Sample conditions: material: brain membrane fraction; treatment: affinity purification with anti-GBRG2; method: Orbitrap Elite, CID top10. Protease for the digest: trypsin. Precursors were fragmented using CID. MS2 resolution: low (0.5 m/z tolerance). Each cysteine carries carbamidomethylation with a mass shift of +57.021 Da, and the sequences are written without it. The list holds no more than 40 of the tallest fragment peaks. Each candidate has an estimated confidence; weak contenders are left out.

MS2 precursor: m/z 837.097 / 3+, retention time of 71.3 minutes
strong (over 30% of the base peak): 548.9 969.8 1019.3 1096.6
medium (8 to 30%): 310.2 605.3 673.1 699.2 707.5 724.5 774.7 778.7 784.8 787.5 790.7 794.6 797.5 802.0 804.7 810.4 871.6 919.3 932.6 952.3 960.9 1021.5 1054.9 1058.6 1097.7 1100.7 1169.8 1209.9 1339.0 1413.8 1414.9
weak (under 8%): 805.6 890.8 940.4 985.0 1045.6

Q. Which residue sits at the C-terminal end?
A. Lysine (K)

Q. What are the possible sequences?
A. GDDNAVTGVTKIELPQFSIVDYK, very strong, 99%

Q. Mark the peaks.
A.
310.2	y2
548.9	y9^2
605.3	y10^2
707.5	b14^2
724.5	y6
790.7	y13^2
871.6	y7
890.8	y15^2
919.3	y16^2
969.8	y17^2
1019.3	y18^2
1045.6	y19-H2O^2
1054.9	y19^2
1058.6	b11
1096.6	y9
1097.7	y9 isotope
1100.7	b21^2
1209.9	y10
1339.0	y11
1413.8	b14
1414.9	b14 isotope

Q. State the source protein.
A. Gamma-aminobutyric acid receptor subunit beta-2 (Gabrb2, P63137, Mus musculus), residues 194 to 216 (shared; other genes: 2).

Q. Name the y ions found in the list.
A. y2, y6, y7, y9, y10, y11, y13, y15, y16, y17, y18 and y19.